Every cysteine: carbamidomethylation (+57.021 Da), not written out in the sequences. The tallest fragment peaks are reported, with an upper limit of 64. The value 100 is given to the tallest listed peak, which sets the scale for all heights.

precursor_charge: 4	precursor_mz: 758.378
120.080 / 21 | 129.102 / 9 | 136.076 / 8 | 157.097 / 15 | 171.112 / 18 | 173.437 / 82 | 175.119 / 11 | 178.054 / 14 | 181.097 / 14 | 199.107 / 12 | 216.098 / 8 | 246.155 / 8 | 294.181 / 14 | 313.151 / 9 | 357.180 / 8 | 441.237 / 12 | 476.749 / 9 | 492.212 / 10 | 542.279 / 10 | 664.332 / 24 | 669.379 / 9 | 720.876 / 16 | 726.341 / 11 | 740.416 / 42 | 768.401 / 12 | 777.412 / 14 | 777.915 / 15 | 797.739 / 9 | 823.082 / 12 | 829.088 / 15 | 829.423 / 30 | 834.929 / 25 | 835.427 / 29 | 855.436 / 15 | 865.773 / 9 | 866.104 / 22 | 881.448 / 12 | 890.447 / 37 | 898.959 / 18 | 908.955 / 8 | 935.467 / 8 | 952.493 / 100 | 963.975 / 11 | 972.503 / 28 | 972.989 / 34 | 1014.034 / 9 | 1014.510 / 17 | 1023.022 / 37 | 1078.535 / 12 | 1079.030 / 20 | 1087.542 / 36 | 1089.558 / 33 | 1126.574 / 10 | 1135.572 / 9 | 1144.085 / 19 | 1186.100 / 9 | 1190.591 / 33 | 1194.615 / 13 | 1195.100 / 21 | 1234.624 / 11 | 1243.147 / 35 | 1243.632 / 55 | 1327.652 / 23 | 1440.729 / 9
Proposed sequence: VGSSSQPTLETFQDLLHTHPDAFYLAR
Reliability: almost certain, 99%
Other contenders: none found
PTMs: none
Molecular formula: C136H204N36O43
Monoisotopic mass: 3029.4883 Da
Explained intensity: 75%
Bonds covered: 19 of 26
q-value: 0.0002
Source protein: Microspherule protein 1 (Mcrs1, Q99L90)
Residues: 220-246
Protein's organism: Mus musculus
Observed mass: 3029.483 Da
Ion assignments:
120.080 / 21 (Imm-F) | 129.102 / 9 (a2) | 136.076 / 8 (Imm-Y) | 157.097 / 15 (b2) | 171.112 / 18 (int. PT-CO) | 173.437 / 82 (none) | 175.119 / 11 (y1) | 178.054 / 14 (none) | 181.097 / 14 (int. PT-H2O) | 199.107 / 12 (int. PT) | 216.098 / 8 (int. SQ) | 246.155 / 8 (y2) | 294.181 / 14 (none) | 313.151 / 9 (b4-H2O) | 357.180 / 8 (int. QDL) | 441.237 / 12 (int. PTLE) | 476.749 / 9 (y8^2) | 492.212 / 10 (int. TFQD) | 542.279 / 10 (none) | 664.332 / 24 (y11^2) | 669.379 / 9 (y5) | 720.876 / 16 (y12^2) | 726.341 / 11 (b8-H2O) | 740.416 / 42 (y6) | 768.401 / 12 (y13-H2O^2) | 777.412 / 14 (y13^2) | 777.915 / 15 (y13^2+i) | 797.739 / 9 (none) | 823.082 / 12 (none) | 829.088 / 15 (y21^3) | 829.423 / 30 (y21^3+i) | 834.929 / 25 (y14^2) | 835.427 / 29 (y14^2+i) | 855.436 / 15 (y7) | 865.773 / 9 (none) | 866.104 / 22 (none) | 881.448 / 12 (none) | 890.447 / 37 (y15-NH3^2) | 898.959 / 18 (y15^2) | 908.955 / 8 (none) | 935.467 / 8 (y8-NH3) | 952.493 / 100 (y8) | 963.975 / 11 (y16-NH3^2) | 972.503 / 28 (y16^2) | 972.989 / 34 (none) | 1014.034 / 9 (none) | 1014.510 / 17 (y17-NH3^2) | 1023.022 / 37 (y17^2) | 1078.535 / 12 (y18-H2O^2) | 1079.030 / 20 (y18-NH3^2) | 1087.542 / 36 (b11) | 1089.558 / 33 (y9) | 1126.574 / 10 (none) | 1135.572 / 9 (y19-NH3^2) | 1144.085 / 19 (y19^2) | 1186.100 / 9 (y20-NH3^2) | 1190.591 / 33 (y10) | 1194.615 / 13 (y20^2) | 1195.100 / 21 (none) | 1234.624 / 11 (y21-NH3^2) | 1243.147 / 35 (y21^2) | 1243.632 / 55 (none) | 1327.652 / 23 (y11) | 1440.729 / 9 (y12)

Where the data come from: Source organism: Mus musculus. Protease for the digest: trypsin. MS2 fragmentation method: HCD.